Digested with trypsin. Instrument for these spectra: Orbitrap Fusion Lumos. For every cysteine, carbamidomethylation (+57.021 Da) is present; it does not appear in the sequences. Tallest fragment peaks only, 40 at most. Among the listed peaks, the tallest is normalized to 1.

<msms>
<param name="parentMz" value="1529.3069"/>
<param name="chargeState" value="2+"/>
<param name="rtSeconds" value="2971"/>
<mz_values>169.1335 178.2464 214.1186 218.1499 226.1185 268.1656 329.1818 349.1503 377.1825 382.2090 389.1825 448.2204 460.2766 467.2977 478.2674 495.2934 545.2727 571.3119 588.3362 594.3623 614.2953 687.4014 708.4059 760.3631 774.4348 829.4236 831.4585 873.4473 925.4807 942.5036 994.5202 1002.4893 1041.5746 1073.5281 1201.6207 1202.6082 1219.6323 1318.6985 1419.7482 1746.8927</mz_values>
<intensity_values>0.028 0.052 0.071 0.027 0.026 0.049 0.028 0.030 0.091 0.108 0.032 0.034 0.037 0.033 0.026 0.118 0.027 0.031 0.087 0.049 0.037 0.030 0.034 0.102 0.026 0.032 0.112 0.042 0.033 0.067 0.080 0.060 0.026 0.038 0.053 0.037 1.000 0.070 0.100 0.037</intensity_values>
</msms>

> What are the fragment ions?
214.1186 (b2), 218.1499 (y2), 226.1185 (internal-PQ), 268.1656 (internal-APV), 329.1818 (y3-H2O), 349.1503 (internal-NYA), 377.1825 (b3), 382.2090 (internal-PVAN), 389.1825 (internal-PQY), 448.2204 (b4), 460.2766 (y4), 495.2934 (internal-PVANI), 545.2727 (b5), 571.3119 (y5-NH3), 588.3362 (y5), 594.3623 (internal-PVANIV), 687.4014 (y6), 774.4348 (y7), 829.4236 (b8), 831.4585 (y8), 925.4807 (b9-NH3), 942.5036 (b9), 994.5202 (y9), 1041.5746 (b10), 1201.6207 (y11-H2O), 1202.6082 (y11-NH3), 1219.6323 (y11), 1318.6985 (y12), 1419.7482 (y13), 1746.8927 (y16)

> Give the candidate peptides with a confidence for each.
VNYAPVANIVNGVNNVTVPQYGSVQIEAK
ID confidence: firm, 99%

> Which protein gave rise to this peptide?
Lipocalin-like domain-containing protein (CTM53_04585, A0AAJ3VE83), residues 40 to 68 (shared; other genes: 1).

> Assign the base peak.
That peak, m/z 1219.6323, is y11: the last 11 residues (PQYGSVQIEAK), charge 1+.

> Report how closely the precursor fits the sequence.
The error is +2.0 ppm relative to the theoretical m/z of 1529.3038.

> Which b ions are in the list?
b2, b3, b4, b5, b8, b9 and b10.